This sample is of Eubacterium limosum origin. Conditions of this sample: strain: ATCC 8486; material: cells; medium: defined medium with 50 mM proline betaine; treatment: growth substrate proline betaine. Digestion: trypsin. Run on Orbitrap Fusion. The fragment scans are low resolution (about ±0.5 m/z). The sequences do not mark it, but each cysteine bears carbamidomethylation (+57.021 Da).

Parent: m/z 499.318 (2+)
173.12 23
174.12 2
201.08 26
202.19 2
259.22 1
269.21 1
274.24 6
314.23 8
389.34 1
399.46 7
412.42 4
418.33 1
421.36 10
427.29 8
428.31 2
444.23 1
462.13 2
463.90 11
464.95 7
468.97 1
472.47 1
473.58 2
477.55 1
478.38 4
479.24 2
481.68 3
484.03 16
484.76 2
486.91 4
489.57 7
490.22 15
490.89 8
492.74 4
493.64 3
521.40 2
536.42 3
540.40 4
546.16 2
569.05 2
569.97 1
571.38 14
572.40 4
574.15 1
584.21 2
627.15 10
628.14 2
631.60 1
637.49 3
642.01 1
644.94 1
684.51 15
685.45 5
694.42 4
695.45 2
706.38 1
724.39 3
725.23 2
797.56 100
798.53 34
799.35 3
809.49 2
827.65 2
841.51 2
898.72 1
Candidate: TVILPLVDK
Match probability: 90%
PTMs: none | Calculated monoisotopic mass: 996.6219 Da | Intensity explained: 60% | Cleavages seen: 4 of 8 | Species: Eubacterium limosum | Neutral mass: 996.621 Da | Order taken from the database: T1-V2, P5-L6, V7-K9
Peak identities: 173.12 a2 | 201.08 b2 | 314.23 b3 | 427.29 b4 | 428.31 b4 iso1 | 490.22 precursor-H2O^2+ | 571.38 y5 | 572.40 y5 iso1 | 637.49 b6 | 684.51 y6 | 685.45 y6 iso1 | 797.56 y7 | 798.53 y7 iso1